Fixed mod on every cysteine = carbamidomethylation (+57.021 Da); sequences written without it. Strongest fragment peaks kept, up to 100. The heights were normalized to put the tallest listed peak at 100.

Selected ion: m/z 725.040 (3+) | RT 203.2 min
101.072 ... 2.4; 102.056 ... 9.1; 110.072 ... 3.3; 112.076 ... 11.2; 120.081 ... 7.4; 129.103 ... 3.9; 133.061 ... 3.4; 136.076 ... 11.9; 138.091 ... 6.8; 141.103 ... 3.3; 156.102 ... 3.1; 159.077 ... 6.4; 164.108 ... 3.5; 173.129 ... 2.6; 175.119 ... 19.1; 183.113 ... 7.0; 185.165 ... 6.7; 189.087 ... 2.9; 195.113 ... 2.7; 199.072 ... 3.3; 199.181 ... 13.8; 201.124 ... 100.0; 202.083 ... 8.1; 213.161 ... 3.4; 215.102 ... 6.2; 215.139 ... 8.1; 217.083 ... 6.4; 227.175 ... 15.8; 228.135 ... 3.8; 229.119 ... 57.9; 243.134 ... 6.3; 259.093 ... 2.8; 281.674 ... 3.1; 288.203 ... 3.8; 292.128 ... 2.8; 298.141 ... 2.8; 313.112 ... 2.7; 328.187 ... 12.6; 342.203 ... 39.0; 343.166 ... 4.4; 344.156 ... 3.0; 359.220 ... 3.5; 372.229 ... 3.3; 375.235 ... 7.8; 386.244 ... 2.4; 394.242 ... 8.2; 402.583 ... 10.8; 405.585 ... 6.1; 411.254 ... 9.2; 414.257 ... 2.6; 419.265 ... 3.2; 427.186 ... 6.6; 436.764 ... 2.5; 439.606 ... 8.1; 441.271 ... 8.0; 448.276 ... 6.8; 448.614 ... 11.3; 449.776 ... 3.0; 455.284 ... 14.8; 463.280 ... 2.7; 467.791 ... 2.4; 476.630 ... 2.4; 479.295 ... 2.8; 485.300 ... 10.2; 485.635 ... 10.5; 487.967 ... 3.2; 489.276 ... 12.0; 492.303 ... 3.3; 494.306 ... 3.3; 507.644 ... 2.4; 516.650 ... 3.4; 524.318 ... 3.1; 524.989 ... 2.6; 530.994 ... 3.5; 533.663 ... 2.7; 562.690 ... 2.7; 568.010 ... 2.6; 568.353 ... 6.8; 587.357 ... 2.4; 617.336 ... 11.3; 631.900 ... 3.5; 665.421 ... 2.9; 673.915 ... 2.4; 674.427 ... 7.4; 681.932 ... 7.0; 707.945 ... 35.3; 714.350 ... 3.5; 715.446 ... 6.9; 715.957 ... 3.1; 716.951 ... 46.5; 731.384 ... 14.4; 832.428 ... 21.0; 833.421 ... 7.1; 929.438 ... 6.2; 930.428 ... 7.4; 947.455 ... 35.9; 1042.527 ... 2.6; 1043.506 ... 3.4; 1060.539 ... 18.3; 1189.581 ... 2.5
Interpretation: DILLVDLN(+0.98)SEIDTNQNSLR (prob. 0.90); alternatively DILLVDLNSEIDTNQNSLR selected as M+1 (prob. 0.10)
PTMs: deamidation on N8
Formula: C91H153N25O36
Calculated mass: 2172.0910 Da
Share of listed intensity explained: 57%
Taxon: Homo sapiens
Order not fixed by the main ion series: D1-I2, V5-S9
Fragment matches for the leading candidate: y1 (175.119), y2 (288.203), y3 (375.235), y4 (489.276), y5 (617.336), y6 (731.384), y7 (832.428), y8 (947.455), y9 (1060.539), y10 (1189.581), b2 (229.119), b3 (342.203), b4 (455.284), y6-NH3 (714.350), y8-H2O (929.438), y8-NH3 (930.428), y9-H2O (1042.527), y9-NH3 (1043.506), a2 (201.124), internal LV-CO (185.165), internal SE-CO (189.087), internal SE-H2O (199.072), internal IL-CO (199.181), internal NS (202.083), internal LV (213.161), internal VD (215.102), internal EI-CO (215.139), internal SE (217.083), internal IL (227.175), internal EI (243.134), internal LVD (328.187), internal TNQ (344.156), internal LLVD (441.271), imm(Q) (101.072), imm(E) (102.056)

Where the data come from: Source species: Homo sapiens. Sample conditions: strain: primary human umbilical vein endothelial cells (HUVEC); material: cells; extract: nuclear protein fraction; treatment: untreated control; method: Q Exactive, data-dependent label-free. Digestion enzyme: trypsin. Fragmentation was carried out by HCD.